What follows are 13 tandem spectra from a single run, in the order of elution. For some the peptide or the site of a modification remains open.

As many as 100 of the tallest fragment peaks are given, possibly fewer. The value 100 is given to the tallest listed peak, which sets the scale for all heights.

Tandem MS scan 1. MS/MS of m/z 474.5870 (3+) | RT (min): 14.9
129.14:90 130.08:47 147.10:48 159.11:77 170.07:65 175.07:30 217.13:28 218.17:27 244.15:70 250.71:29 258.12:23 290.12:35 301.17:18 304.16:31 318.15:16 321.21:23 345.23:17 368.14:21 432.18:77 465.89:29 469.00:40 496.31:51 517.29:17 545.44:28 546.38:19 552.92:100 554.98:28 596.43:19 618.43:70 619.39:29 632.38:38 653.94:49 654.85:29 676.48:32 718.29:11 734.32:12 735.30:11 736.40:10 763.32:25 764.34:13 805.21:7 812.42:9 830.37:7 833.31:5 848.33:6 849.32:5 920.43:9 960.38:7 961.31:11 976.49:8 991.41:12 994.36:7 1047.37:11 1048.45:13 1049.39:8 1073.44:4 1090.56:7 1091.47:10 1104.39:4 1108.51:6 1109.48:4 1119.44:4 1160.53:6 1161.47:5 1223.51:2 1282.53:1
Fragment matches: y1 147.10 | y3++ 175.07 | y6++ 368.14 | y9 991.41 | y9++ 496.31 | y10 1104.39 | y10++ 552.92 | b2 217.13 | b3 318.15 | b10 1073.44 | y1-H2O 129.14 | a3 290.12 | parent-H2O+++ 469.00
Candidate peptides:
- ESTLGQAK(+43.01)SKMAK (more likely than not)
- ESTLGQAKSK(+43.01)MAK (less likely)
The site of the modification is ambiguous.

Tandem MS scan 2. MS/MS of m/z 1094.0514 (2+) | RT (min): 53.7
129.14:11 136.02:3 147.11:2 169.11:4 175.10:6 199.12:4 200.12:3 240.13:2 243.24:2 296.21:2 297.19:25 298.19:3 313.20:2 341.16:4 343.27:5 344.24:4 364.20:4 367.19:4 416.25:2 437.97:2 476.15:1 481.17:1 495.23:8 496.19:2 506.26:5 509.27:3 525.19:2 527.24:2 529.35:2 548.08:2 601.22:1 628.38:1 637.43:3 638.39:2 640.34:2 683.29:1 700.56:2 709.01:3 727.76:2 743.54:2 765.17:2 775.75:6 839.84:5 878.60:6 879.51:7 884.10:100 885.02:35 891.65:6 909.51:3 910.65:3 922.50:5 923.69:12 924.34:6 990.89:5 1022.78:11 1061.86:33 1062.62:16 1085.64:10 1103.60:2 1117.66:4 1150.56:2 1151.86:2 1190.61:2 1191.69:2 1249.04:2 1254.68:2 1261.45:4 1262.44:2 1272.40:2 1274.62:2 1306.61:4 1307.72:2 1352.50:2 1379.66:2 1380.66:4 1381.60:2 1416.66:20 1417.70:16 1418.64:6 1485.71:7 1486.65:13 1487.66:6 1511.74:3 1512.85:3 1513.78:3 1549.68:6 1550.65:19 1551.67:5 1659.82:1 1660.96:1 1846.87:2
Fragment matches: y1 175.10 | y4 416.25 | y5 529.35 | y6 628.38 | y8 922.50 | y12 1306.61 | y14 1550.65 | y15++ 839.84 | y17++ 923.69 | y19++ 1022.78 | b3 240.13 | b6 509.27 | b7 637.43 | b12 1150.56 | imm(Y) 136.02 | y12 isotope 1307.72 | y14 isotope 1551.67
Candidate peptides:
- AAPTPAKPM(+15.99)GPN(+0.98)DYMVIGLAR (more likely than not)

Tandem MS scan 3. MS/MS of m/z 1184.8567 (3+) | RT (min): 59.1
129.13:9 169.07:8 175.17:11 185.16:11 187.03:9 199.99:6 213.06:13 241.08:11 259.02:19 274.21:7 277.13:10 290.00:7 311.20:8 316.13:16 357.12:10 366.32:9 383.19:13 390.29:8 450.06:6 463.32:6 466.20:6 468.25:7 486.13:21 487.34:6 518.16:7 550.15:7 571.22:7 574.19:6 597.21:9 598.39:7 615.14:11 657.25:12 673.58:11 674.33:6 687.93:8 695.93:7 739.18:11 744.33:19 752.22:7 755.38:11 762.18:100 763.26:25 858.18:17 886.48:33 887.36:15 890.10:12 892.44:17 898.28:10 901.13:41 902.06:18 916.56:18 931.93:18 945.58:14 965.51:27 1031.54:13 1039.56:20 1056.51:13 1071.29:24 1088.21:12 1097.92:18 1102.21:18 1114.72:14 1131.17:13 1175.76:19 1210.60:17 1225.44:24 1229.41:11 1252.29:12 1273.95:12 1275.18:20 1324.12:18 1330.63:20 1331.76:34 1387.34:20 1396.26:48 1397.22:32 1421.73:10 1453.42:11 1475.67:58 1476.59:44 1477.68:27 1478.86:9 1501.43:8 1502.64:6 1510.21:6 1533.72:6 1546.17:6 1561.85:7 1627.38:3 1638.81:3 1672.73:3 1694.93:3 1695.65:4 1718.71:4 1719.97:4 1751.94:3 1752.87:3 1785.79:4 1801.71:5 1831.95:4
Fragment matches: y2 277.13 | y4 463.32 | y5 550.15 | y7 762.18 | y8 890.10 | y21++ 1229.41 | b3 383.19 | b7 755.38 | b8 886.48 | b11 1225.44 | b13++ 739.18 | b15 1718.71 | b16 1831.95 | b16++ 916.56 | b21++ 1210.60 | b22++ 1275.18 | b23++ 1331.76 | b24++ 1396.26 | b29++ 1638.81 | y2-H2O 259.02 | y19-H2O++ 1097.92 | b9-H2O 965.51 | b24-H2O++ 1387.34 | y7 isotope 763.26 | b8 isotope 887.36
Candidate peptides:
- LIRDGEAMPIEN(+0.98)HLQLNDETEENQPDSGEEE (more likely than not)
- LIRDGEAMPIENHLQ(+0.98)LNDETEENQPDSGEEE (less likely)
The site of the modification is ambiguous.

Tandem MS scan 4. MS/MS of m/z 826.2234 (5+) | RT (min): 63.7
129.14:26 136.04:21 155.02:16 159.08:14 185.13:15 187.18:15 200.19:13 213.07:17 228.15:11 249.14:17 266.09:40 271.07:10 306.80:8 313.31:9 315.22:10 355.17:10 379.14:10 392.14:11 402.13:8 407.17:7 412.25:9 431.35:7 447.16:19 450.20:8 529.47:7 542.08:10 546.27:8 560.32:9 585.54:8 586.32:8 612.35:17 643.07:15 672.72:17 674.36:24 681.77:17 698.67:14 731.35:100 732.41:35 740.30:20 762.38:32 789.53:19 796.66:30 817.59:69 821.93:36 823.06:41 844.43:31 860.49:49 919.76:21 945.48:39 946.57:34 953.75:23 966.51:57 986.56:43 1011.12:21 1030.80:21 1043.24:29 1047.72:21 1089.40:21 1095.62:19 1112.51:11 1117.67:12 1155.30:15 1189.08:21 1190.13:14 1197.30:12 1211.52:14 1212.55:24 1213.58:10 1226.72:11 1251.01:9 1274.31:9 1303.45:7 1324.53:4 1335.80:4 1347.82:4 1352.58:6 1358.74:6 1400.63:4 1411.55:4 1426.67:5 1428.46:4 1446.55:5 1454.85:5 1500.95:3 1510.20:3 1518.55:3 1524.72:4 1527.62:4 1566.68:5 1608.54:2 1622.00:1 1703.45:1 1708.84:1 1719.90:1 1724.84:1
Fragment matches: nothing assigned
Candidate peptides: no peptide assigned

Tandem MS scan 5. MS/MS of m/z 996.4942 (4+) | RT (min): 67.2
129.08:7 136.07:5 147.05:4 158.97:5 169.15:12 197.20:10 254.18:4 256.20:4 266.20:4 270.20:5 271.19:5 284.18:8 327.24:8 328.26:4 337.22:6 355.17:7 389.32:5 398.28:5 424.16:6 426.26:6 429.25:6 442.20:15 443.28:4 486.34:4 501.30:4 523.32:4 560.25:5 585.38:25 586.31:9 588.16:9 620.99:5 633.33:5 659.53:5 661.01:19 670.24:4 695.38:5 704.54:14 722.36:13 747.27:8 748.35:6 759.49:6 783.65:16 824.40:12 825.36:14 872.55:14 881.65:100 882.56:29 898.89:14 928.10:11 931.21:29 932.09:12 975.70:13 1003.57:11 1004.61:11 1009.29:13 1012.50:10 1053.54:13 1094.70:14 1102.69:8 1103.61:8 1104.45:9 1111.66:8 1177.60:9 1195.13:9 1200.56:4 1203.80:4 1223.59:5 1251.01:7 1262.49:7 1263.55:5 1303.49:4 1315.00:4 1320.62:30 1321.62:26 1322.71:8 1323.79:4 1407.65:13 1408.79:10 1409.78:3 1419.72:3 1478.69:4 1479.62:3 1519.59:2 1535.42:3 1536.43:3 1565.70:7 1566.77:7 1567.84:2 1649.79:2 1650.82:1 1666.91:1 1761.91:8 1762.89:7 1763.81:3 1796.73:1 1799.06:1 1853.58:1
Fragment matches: y1 147.05 | y3 389.32 | y5 585.38 | y6 722.36 | y11 1223.59 | y12 1320.62 | y12++ 661.01 | y13 1407.65 | y14 1478.69 | y15 1565.70 | y15++ 783.65 | y17 1761.91 | y17++ 881.65 | y18++ 931.21 | y20++ 1009.29 | b2++ 136.07 | b4 429.25 | b6 633.33 | b7 747.27 | b10 1104.45 | b12 1262.49 | b15 1535.42 | b16 1649.79 | b16++ 825.36 | b17 1796.73 | b17++ 898.89 | b18 1853.58 | b20++ 1012.50 | b22++ 1111.66 | y1-H2O 129.08 | b2-NH3 254.18 | b20-H2O++ 1003.57 | b22-H2O++ 1102.69 | b24-H2O++ 1200.56 | y5 isotope 586.31 | b12 isotope 1263.55 | y12 isotope 1321.62 | y13 isotope 1408.79 | y14 isotope 1479.62 | b15 isotope 1536.43 | y15 isotope 1566.77 | b16 isotope 1650.82 | y17 isotope 1762.89
Candidate peptides:
- NRGTGFNQNN(+0.98)GTGSENFGLGVVPVSASPSSVEVHPVLEK (more likely than not)
- NRGTGFN(+0.98)QNNGTGSENFGLGVVPVSASPSSVEVHPVLEK (less likely)
- NRGTGFNQN(+0.98)NGTGSENFGLGVVPVSASPSSVEVHPVLEK (less likely)
The site of the modification is ambiguous.

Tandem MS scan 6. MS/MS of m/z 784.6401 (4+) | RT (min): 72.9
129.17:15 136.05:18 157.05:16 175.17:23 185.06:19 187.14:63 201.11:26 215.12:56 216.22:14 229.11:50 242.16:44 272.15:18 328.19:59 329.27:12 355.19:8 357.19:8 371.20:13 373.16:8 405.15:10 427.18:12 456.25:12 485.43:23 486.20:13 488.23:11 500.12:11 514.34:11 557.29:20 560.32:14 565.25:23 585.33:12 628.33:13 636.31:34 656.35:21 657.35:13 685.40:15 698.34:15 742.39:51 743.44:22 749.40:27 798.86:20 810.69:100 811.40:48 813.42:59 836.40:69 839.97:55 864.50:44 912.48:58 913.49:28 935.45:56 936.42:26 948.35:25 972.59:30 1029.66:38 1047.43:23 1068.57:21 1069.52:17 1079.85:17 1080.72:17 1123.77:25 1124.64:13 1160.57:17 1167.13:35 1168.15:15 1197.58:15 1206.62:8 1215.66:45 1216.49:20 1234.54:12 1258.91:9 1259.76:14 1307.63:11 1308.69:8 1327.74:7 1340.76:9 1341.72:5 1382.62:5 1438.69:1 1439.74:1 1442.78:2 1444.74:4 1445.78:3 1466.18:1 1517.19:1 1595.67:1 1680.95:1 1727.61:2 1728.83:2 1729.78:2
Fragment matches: y1 175.17 | y5 560.32 | y9 948.35 | y10 1047.43 | y11 1160.57 | y12 1307.63 | y13 1444.74 | y15 1727.61 | y15++ 864.50 | y17++ 972.59 | y18++ 1029.66 | y19++ 1079.85 | y20++ 1123.77 | y20+++ 749.40 | y21++ 1167.13 | y22++ 1215.66 | y22+++ 810.69 | y23++ 1258.91 | y23+++ 839.97 | y24++ 1340.76 | b2 215.12 | b3 328.19 | b4 456.25 | y1-H2O 157.05 | y3-NH3 357.19 | y22-H2O++ 1206.62 | a2 187.14 | y2-NH3 or b4++ 229.11 | imm(Y) 136.05 | y12 isotope 1308.69
Candidate peptides:
- TLLQYSPSSTNSQ(+0.98)PWHFIVASTEEGKAR (more likely than not)
- TLLQYSPSSTN(+0.98)SQPWHFIVASTEEGKAR (less likely)
The site of the modification is ambiguous.

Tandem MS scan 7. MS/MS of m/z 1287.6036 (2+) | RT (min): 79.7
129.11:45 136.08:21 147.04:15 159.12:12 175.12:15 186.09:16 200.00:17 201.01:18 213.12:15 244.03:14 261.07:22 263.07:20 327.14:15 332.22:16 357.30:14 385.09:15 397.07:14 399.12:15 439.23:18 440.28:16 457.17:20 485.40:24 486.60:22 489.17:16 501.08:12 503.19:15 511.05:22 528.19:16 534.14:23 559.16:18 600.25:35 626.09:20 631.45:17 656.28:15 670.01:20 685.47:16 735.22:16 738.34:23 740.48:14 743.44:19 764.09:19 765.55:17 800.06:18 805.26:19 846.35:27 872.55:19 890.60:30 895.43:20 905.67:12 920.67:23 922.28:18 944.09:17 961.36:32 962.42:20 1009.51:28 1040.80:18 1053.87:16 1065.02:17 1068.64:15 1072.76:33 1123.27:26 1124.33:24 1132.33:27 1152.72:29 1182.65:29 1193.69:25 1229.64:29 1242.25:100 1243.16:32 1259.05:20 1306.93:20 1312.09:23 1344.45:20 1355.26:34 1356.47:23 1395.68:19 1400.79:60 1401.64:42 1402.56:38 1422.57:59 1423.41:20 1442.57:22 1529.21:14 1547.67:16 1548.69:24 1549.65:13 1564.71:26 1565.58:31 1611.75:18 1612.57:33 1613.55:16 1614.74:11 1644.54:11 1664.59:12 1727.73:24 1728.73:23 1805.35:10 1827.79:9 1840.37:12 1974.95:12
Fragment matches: y1 175.12 | y6 735.22 | y8 961.36 | y11 1344.45 | y12 1401.64 | y13 1564.71 | y14 1727.73 | b5 600.25 | b8 1009.51 | b10 1229.64 | b13 1612.57 | y13-NH3 1547.67 | a4 457.17 | b7 or y7-H2O 846.35 | imm(Y) 136.08 | y8 isotope 962.42 | y12 isotope 1402.56 | y13 isotope 1565.58 | b13 isotope 1613.55 | y14 isotope 1728.73
Candidate peptides:
- KENIDFVYYGGYYPEMGQMLR via the M+1 peak (almost certain)

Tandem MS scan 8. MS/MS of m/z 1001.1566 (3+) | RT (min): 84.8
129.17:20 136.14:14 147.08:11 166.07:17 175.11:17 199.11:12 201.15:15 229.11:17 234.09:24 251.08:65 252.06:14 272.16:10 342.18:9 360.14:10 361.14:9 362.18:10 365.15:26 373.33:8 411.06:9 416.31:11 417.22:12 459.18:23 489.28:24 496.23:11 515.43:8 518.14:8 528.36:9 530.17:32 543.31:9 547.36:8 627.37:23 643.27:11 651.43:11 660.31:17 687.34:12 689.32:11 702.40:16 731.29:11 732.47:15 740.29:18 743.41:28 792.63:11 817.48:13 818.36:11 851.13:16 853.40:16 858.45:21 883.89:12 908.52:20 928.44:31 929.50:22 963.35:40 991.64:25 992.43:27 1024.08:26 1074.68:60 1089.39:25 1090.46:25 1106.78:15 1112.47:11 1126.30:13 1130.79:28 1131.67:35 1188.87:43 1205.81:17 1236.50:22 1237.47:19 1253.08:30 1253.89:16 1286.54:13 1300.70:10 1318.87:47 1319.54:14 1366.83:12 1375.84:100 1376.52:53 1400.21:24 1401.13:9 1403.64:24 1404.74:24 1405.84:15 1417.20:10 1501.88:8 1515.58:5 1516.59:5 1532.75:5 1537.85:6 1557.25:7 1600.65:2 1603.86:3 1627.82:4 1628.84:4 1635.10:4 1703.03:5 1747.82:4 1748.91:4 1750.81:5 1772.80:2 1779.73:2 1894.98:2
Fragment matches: y1 175.11 | y3 360.14 | y4 417.22 | y15++ 858.45 | y19++ 1074.68 | y21++ 1188.87 | y22++ 1253.08 | y23++ 1318.87 | y24++ 1375.84 | y25+++ 963.35 | b2 251.08 | b3 365.15 | b4 496.23 | b6 740.29 | b7 853.40 | y3-H2O 342.18 | y24-H2O++ 1366.83 | b21-H2O++ 1205.81
Candidate peptides:
- LHNMEDLFGEVM(+15.99)VPTEEVVEIRGGQR via the M+1 peak (highly likely)

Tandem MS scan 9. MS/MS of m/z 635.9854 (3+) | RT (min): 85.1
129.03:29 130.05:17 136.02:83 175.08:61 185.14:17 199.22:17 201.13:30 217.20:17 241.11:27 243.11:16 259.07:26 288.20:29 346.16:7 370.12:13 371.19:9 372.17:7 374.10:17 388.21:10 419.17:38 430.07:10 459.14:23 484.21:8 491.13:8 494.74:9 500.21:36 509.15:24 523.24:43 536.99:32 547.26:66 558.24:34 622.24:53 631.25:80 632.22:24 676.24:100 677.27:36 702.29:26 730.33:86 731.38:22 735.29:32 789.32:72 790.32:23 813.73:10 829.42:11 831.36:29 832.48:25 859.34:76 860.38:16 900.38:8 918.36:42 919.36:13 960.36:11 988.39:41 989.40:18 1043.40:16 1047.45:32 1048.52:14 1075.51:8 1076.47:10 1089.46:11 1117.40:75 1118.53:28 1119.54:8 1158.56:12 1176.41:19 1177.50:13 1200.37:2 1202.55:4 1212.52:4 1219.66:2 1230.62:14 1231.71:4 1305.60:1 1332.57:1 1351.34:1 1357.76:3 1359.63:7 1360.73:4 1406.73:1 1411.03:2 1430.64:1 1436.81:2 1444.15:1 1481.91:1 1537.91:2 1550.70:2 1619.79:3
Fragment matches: nothing assigned
Candidate peptides: no confident match

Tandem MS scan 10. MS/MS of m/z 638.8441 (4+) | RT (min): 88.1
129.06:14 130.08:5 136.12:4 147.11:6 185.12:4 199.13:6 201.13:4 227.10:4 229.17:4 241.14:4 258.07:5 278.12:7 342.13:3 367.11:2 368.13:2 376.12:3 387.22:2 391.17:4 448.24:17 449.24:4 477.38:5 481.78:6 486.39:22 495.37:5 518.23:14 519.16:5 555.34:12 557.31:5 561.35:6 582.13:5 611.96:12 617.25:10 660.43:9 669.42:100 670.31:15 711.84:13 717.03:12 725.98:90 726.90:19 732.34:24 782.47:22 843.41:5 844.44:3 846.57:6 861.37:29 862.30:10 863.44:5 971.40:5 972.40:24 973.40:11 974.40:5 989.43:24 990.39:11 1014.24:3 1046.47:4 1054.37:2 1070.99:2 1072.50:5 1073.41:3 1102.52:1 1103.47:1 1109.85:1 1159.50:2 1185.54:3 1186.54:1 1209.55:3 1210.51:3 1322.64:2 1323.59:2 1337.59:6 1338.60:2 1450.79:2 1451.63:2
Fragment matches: y1 147.11 | y2 278.12 | y3 391.17 | y4 448.24 | y5 561.35 | y7 732.34 | y8 861.37 | y9 989.43 | y9++ 495.37 | y10 1102.52 | b8++ 481.78 | b9++ 555.34 | b10++ 611.96 | b11 1337.59 | b11++ 669.42 | b12 1450.79 | b12++ 725.98 | b13++ 782.47 | b14++ 846.57 | y1-H2O 129.06 | y8-H2O 843.41 | y9-H2O 971.40 | y9-NH3 972.40 | b3-NH3 376.12 | b11-H2O++ 660.43 | b12-H2O++ 717.03 | imm(Y) 136.12 | y4 isotope 449.24 | y8 isotope 862.30 | y9-NH3 isotope 973.40 | y9 isotope 990.39 | b11 isotope 1338.60
Candidate peptides:
- KYTN(+0.98)RGLQFLDLIQEGNIGLMK (about even)
- KYTNRGLQ(+0.98)FLDLIQEGNIGLMK (less likely)
The site of the modification is ambiguous.

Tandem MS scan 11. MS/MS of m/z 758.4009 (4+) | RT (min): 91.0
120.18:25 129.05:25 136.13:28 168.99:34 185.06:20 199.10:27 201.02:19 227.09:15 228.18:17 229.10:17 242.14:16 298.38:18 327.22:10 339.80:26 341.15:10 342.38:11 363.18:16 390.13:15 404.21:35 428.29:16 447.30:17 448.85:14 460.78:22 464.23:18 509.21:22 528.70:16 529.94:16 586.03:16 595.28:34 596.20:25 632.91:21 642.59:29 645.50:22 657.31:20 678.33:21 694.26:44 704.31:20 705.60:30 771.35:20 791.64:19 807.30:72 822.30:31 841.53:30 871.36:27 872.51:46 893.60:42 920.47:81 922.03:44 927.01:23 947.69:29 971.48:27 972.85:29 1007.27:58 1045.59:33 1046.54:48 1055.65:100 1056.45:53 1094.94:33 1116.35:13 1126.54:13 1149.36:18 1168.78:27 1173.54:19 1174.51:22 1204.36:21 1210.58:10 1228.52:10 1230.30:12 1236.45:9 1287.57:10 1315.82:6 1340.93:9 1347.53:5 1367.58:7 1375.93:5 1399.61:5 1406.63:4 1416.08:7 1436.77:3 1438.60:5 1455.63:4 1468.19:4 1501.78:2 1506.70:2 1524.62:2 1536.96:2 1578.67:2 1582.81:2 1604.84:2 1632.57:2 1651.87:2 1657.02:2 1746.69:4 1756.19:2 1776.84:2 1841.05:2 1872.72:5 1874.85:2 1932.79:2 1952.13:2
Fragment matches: y3 363.18 | y4 464.23 | y5 595.28 | y5++ 298.38 | y6 694.26 | y7 841.53 | y13++ 791.64 | y15++ 922.03 | y16++ 971.48 | y17++ 1007.27 | y18++ 1055.65 | y18+++ 704.31 | b6 678.33 | b6++ 339.80 | b7 807.30 | b7++ 404.21 | b8 920.47 | b8++ 460.78 | b9++ 509.21 | b18++ 1045.59 | b19++ 1094.94 | b20++ 1168.78 | y18-H2O++ 1046.54 | b24-H2O++ 1375.93 | imm(F) 120.18
Candidate peptides:
- PIRVPDELPAVNFLREENVFVMTTSR via the M+1 peak (highly likely)

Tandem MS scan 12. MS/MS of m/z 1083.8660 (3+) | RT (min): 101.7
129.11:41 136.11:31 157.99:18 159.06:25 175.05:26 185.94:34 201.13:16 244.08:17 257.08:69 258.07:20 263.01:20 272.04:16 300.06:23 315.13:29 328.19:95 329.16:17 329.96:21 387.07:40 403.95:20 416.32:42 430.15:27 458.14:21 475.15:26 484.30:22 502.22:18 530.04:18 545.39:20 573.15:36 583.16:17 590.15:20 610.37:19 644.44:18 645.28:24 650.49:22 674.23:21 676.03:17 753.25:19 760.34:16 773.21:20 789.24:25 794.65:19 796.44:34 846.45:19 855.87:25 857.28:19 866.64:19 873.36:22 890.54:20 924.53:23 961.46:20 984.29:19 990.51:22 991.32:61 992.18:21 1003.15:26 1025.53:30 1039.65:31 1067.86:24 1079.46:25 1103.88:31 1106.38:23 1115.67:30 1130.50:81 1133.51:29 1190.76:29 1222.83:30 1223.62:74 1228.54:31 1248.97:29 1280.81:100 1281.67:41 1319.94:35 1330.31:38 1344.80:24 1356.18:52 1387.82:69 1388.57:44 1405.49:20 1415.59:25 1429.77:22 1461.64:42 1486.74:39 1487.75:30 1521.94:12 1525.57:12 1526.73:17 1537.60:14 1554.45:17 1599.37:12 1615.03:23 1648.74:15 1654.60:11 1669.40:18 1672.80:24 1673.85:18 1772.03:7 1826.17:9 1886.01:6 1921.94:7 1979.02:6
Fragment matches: y1 175.05 | y3 416.32 | y7 796.44 | y8 924.53 | y9 1039.65 | y12 1415.59 | y13 1486.74 | y15 1672.80 | y16 1772.03 | y20++ 1079.46 | y21++ 1130.50 | y23++ 1223.62 | y24++ 1280.81 | y25++ 1330.31 | y26++ 1387.82 | y27++ 1461.64 | b3 257.08 | b3++ 129.11 | b4 328.19 | b5 475.15 | b6 590.15 | b10 990.51 | b16++ 789.24 | b20++ 991.32 | b30++ 1537.60 | y1-NH3 157.99 | b5-NH3 458.14 | y13 isotope 1487.75 | y15 isotope 1673.85
Candidate peptides:
- AANAFDVDGETAAMLVSVAM(+15.99)NDDQPIAVLKR via the M+1 peak (less likely)
- AANAFDVDGETAAMLVSVAM(+15.99)N(+0.98)DDQPIAVLKR (less likely)
Deamidation and a 13C precursor both add about 1 Da.

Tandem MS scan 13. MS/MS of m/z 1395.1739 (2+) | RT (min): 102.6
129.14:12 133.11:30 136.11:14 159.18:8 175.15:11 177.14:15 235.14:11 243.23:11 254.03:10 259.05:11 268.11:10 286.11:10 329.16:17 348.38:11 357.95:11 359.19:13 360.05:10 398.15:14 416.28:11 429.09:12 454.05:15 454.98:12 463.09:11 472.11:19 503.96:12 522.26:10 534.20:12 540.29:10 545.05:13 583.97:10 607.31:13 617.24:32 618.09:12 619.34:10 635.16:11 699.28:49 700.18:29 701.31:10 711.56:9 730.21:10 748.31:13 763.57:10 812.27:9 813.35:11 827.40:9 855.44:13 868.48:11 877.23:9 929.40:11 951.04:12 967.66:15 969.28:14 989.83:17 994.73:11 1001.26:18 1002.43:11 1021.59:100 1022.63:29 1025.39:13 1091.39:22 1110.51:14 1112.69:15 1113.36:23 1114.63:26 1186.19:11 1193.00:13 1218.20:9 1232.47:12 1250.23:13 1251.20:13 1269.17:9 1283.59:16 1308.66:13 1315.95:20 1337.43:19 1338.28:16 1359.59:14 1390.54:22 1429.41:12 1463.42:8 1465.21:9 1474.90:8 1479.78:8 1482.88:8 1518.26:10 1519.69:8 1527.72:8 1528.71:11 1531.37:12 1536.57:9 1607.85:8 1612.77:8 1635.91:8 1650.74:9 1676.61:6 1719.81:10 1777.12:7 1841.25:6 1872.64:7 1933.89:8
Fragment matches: y1 175.15 | y7 813.35 | y9 1114.63 | y11 1390.54 | y12 1519.69 | y14 1719.81 | y17++ 1021.59 | y23++ 1359.59 | b3 286.11 | b5 472.11 | b6 635.16 | b7 748.31 | b14 1528.71 | b3-H2O 268.11 | b5-H2O 454.05 | b6-H2O 617.24 | b7-H2O 730.21 | b8-H2O 827.40 | a6 607.31 | imm(Y) 136.11 | imm(W) 159.18 | b6-H2O isotope 618.09
Candidate peptides:
- ATIDAYIPPQSLEEM(+15.99)WDIPGLQ(+0.98)ER (about even)

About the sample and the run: Digested with trypsin. Instrument = Orbitrap Fusion; fragmentation = HCD. Fragments were measured at unit resolution, so match them within 0.5 m/z.